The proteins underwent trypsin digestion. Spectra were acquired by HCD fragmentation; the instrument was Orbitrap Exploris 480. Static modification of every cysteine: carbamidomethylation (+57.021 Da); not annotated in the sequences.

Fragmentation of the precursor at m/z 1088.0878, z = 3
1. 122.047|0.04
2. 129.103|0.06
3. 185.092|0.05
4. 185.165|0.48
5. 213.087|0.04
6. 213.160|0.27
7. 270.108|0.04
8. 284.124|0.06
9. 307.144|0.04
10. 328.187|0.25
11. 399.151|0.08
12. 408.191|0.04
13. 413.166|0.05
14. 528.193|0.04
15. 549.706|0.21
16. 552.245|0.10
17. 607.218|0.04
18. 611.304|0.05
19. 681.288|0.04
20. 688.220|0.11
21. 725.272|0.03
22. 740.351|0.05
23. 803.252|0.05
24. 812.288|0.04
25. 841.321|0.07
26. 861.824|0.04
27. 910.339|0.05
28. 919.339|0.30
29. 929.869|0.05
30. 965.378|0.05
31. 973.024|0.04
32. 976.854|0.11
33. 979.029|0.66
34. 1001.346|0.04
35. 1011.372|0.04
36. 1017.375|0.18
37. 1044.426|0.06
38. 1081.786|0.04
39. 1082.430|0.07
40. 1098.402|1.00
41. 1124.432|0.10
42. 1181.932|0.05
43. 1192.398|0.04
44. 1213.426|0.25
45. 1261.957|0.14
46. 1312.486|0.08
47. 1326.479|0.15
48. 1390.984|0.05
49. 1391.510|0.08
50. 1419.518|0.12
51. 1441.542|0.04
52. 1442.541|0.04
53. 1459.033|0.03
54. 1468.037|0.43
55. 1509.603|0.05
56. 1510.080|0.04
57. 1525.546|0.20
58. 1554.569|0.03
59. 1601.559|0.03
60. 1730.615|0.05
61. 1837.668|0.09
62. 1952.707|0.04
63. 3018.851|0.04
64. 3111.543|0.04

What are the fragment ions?
129.10 -> y1-H2O+ | 185.09 -> DP-CO internal | 185.17 -> a2+ | 213.09 -> DP internal | 213.16 -> b2+ | 270.11 -> DPG internal | 284.12 -> PGE internal | 307.14 -> y2+ | 328.19 -> b3+ | 399.15 -> DPGE internal | 408.19 -> y3+ | 413.17 -> PGEE internal | 549.71 -> y9++ | 552.25 -> y5+ | 607.22 -> y10++ | 611.30 -> b6+ | 681.29 -> y6+ | 688.22 -> PGEECD internal | 740.35 -> b7+ | 841.32 -> y7+ | 929.87 -> y15++ | 965.38 -> y16++ | 979.03 -> y25+++ | 1001.35 -> y8+ | 1017.38 -> y26+++ | 1098.40 -> y9+ | 1124.43 -> y19++ | 1181.93 -> y20++ | 1213.43 -> y10+ | 1261.96 -> y21++ | 1312.49 -> y11+ | 1326.48 -> y22++ | 1419.52 -> y24++ | 1441.54 -> y12+ | 1442.54 -> y12+ isotope | 1459.03 -> y25-H2O++ | 1468.04 -> y25++ | 1525.55 -> y26++ | 1601.56 -> y13+ | 1730.62 -> y14+

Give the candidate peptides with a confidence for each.
LVDPGEECDCGTAKECEVDPCCEGSTCK, probability 99%